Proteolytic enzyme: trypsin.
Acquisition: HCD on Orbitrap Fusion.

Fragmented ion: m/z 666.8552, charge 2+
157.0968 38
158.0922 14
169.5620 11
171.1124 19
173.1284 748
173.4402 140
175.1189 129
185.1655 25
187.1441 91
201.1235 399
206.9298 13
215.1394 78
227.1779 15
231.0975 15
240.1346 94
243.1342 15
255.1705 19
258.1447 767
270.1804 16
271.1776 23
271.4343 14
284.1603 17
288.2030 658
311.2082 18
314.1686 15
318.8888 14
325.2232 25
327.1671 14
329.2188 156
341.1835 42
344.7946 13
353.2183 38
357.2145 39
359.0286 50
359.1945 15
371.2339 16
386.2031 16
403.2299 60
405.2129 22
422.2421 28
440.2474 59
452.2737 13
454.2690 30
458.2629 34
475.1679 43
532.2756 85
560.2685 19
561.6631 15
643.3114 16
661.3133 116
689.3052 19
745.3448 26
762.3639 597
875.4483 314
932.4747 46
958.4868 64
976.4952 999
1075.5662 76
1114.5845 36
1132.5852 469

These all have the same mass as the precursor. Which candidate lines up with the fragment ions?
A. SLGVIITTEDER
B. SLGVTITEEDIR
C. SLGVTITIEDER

B

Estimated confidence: 99%
Peak labels: 175.12 is y1; 288.20 is y2; 403.23 is y3; 532.28 is y4; 661.31 is y5; 762.36 is y6; 875.45 is y7; 976.50 is y8; 1075.57 is y9; 1132.59 is y10; 201.12 is b2; 258.14 is b3; 357.21 is b4; 458.26 is b5; 158.09 is y1-NH3; 271.18 is y2-NH3; 386.20 is y3-NH3; 643.31 is y5-H2O; 958.49 is y8-H2O; 1114.58 is y10-H2O; 240.13 is b3-H2O; 440.25 is b5-H2O; 173.13 is a2; 329.22 is a4; 157.10 is internal GV; 171.11 is internal LG; 187.14 is internal TI-CO; 215.14 is internal TI; 231.10 is internal TE; 270.18 is internal LGV; 475.17 is internal TEED